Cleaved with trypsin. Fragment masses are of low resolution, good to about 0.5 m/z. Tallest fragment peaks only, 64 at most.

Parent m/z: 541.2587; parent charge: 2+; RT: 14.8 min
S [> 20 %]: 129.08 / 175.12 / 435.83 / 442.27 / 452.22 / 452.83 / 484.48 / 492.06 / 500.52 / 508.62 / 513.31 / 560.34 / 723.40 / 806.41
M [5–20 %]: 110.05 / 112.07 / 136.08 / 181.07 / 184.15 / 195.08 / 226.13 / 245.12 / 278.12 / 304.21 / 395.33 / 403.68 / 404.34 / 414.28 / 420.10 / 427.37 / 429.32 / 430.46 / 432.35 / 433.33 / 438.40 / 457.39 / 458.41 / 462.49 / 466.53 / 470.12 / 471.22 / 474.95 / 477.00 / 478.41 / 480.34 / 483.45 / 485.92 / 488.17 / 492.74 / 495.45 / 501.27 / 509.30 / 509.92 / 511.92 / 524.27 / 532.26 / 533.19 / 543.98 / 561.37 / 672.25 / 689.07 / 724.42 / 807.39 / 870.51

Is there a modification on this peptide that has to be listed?
Modified: yes (oxidation on M3).

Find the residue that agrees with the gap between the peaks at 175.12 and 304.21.
The match is glutamate (E): gap 129.09, residue mass 129.04.

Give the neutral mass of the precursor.
Using (m/z − 1.00728) × 2, the mass is 1080.503 Da.

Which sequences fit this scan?
NPM[Oxidation]YQKER
Estimated confidence: secure, 99%

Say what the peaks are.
{"y1": 175.12, "y2": 304.21, "y3": 432.35, "y4": 560.34, "y5": 723.40, "y6": 870.51, "y6^2": 435.83, "y7^2": 484.48, "y3-H2O": 414.28, "b2-NH3": 195.08, "a2": 184.15, "precursor-H2O^2": 532.26, "imm Y": 136.08, "y4+i": 561.37, "y5+i": 724.42}

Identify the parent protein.
Splicing factor, proline- and glutamine-rich (Sfpq, Q8VIJ6), residues 459 to 466.